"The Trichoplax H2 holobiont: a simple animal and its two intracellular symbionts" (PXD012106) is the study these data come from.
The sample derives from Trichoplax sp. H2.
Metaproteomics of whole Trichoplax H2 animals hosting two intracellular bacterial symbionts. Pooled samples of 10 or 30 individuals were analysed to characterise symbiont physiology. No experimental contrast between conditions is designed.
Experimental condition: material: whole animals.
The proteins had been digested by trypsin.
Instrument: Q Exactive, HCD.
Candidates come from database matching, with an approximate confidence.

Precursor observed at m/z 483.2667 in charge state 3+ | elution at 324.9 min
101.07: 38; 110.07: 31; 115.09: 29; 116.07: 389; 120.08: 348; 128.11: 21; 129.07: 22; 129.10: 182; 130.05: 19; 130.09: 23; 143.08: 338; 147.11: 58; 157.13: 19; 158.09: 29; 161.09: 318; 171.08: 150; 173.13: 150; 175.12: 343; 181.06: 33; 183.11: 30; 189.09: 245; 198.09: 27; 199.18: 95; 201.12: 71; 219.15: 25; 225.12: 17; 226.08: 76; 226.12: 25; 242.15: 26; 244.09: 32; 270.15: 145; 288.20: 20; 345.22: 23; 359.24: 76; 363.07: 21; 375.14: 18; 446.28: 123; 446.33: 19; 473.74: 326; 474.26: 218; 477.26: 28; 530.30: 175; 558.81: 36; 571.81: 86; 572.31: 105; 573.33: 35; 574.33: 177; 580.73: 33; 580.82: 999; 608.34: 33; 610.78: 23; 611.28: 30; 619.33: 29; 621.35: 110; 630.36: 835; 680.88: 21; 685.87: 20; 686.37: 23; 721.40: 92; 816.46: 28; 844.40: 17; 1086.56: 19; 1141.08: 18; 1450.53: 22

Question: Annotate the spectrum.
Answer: 175.12 is y1; 345.22 is y3; 446.28 is y4; 574.33 is y5; 816.46 is y7; 530.30 is y9(2+); 580.82 is y10(2+); 630.36 is y11(2+); 680.88 is y12(2+); 189.09 is b2; 158.09 is y1-NH3; 571.81 is y10-H2O(2+); 572.31 is y10-NH3(2+); 621.35 is y11-H2O(2+); 171.08 is b2-H2O; 270.15 is b3-H2O; 161.09 is a2; 477.26 is prec-H2O(3+); 173.13 is internal-TV-CO; 183.11 is internal-TV-H2O; 201.12 is internal-TV; 242.15 is internal-IQ; 101.07 is Q immonium

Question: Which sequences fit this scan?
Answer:
1) STVTSREIQTAVR, probability 99%